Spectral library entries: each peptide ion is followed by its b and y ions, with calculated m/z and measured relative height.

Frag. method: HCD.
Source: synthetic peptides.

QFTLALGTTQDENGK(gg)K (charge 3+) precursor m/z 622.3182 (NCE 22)
147.113 (5) y1
276.134 (19) b2
377.182 (4) b3
389.251 (5) y2
402.696 (4) y6++
446.272 (19) y3
466.725 (16) y7++
490.266 (4) b4
517.249 (31) y8++
560.315 (30) y4
561.303 (17) b5
567.773 (20) y9++
596.284 (100) y10++
652.826 (86) y11++
674.387 (11) b6
688.344 (94) y12++
689.358 (39) y5
731.409 (5) b7
744.886 (27) y13++
795.410 (48) y14++
804.385 (66) y6
832.456 (5) b8
868.944 (4) y15++
932.443 (30) y7
1033.491 (11) y8
1134.539 (3) y9
1191.560 (7) y10

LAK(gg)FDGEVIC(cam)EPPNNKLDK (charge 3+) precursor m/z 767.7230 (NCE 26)
147.113 (15) y1
185.128 (14) b2
414.732 (7) y7++
427.266 (49) b3
463.259 (78) y8++
487.751 (8) b8++
574.335 (9) b4
607.795 (12) y10++
746.383 (15) b6
806.904 (13) y14++
828.457 (24) y7
864.417 (27) y15++
875.426 (24) b7
925.510 (100) y8
937.951 (62) y16++
974.494 (42) b8
1054.553 (19) y9
1059.020 (36) y17++
1087.578 (24) b9
1094.539 (17) y18++
1214.583 (26) y10
1247.609 (11) b10
1376.651 (13) b11

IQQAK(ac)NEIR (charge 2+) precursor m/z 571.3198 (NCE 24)
175.119 (6) y1
242.150 (55) b2
288.203 (6) y2
370.208 (14) b3
386.719 (2) y6++
417.246 (4) y3
441.246 (5) b4
450.749 (16) y7++
514.778 (26) y8++
531.289 (15) y4
611.351 (4) b5
701.394 (17) y5
772.431 (35) y6
854.437 (2) b7
900.490 (100) y7
967.521 (2) b8
1028.548 (2) y8

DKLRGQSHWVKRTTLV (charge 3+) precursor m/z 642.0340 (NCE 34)
118.086 (15) y1
231.170 (11) y2
244.129 (7) b2
461.746 (85) b8++
501.808 (30) y8++
554.786 (44) b9++
570.336 (15) b5
589.367 (15) y5
604.320 (15) b10++
698.394 (15) b6
706.394 (7) y12++
717.462 (74) y6
746.418 (7) b12++
784.444 (4) y13++
785.426 (19) b7
816.530 (100) y7
840.986 (11) y14++
847.466 (7) b14++
922.485 (44) b8
1002.609 (63) y8

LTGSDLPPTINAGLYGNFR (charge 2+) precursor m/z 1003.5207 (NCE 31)
175.119 (2) y1
215.139 (5) b2
474.219 (11) b5
493.252 (4) y4
587.304 (3) b6
656.315 (6) y5
661.846 (7) y12++
684.356 (1) b7
710.373 (100) y13++
769.399 (2) y6
826.421 (10) y7
882.457 (1) b9
897.458 (7) y8
1011.501 (19) y9
1124.585 (6) y10
1225.632 (5) y11
1322.685 (27) y12
1419.738 (84) y13
1532.822 (3) y14
1647.849 (1) y15